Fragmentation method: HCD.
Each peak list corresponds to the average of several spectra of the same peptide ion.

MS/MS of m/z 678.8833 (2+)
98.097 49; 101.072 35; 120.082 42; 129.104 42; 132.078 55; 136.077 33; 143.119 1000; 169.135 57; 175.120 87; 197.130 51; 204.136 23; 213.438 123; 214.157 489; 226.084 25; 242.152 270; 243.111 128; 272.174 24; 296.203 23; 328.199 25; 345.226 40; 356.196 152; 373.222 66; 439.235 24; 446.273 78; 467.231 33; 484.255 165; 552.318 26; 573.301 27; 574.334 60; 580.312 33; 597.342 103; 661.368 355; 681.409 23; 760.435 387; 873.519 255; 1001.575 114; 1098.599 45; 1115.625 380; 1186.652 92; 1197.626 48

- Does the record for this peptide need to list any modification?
  Yes, this peptide carries carbamidomethylation on the N-terminus.

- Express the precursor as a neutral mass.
  1355.752 Da = 2 × (m/z − 1.00728).

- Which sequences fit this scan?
  1. (cam)-LANQLVSQTGLR	0.99

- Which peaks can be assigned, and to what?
  Q immonium 101.072; a1 143.119; y1 175.120; a2 214.157; b2 242.152; NQ internal 243.111; a3 328.199; y3 345.226; b3 356.196; y4 446.273; b4-NH3 467.231; b4 484.255; y5 574.334; b5-NH3 580.312; b5 597.342; y6 661.368; y7 760.435; y8 873.519; y9 1001.575; y10-NH3 1098.599; y10 1115.625; y11 1186.652

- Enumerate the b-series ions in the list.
  b2, b3, b4 and b5.

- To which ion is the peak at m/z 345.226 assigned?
  The ion y3 accounts for m/z 345.226: the last 3 residues (GLR), charge 1+.

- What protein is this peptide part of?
  Inorganic triphosphatase (ygiF, P30871), residues 174 to 185.